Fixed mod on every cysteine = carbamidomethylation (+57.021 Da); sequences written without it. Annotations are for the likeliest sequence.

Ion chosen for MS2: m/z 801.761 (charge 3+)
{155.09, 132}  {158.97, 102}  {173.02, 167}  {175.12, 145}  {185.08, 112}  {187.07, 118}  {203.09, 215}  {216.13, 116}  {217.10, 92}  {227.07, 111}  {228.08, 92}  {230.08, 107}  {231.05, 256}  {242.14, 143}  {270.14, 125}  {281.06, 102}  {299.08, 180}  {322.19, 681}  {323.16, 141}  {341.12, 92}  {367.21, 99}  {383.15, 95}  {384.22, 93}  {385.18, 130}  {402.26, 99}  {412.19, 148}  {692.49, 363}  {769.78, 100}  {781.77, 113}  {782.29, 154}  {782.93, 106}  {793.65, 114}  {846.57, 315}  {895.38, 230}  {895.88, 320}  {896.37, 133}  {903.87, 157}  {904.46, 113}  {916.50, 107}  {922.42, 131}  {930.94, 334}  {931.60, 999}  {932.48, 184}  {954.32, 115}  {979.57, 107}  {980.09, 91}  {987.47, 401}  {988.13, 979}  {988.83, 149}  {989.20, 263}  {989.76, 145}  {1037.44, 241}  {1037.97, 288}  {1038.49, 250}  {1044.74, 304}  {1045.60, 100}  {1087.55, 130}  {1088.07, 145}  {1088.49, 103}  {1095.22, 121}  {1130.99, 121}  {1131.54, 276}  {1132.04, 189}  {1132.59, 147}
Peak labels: 175.12 = y1, 322.19 = y2, 782.29 = y11^2+, 895.88 = y13^2+, 930.94 = y14^2+, 987.47 = y15^2+, 1088.07 = y17^2+, 1131.54 = y18^2+, 230.08 = b3, 299.08 = b4-H2O, 412.19 = b5-H2O, 158.97 = immonium W
Suggested sequence: AASSLLANLWQYNKLHRDFR 90%
Molecular formula: C109H167N33O29
Calculated mass: 2402.2607 Da
Matched intensity: 24%
Cleavages seen: 8 of 19
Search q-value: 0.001
Protein: Plakophilin-3 (PKP3, Q9Y446)
Residues: 766-785
Order not fixed by the main ion series: S4-L5, N8-L9, W10-D18

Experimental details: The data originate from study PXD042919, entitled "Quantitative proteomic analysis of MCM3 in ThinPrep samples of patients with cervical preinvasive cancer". Source organism: Homo sapiens. The proteins were cleaved with trypsin. Fragments were measured at unit resolution, so match them within 0.5 m/z.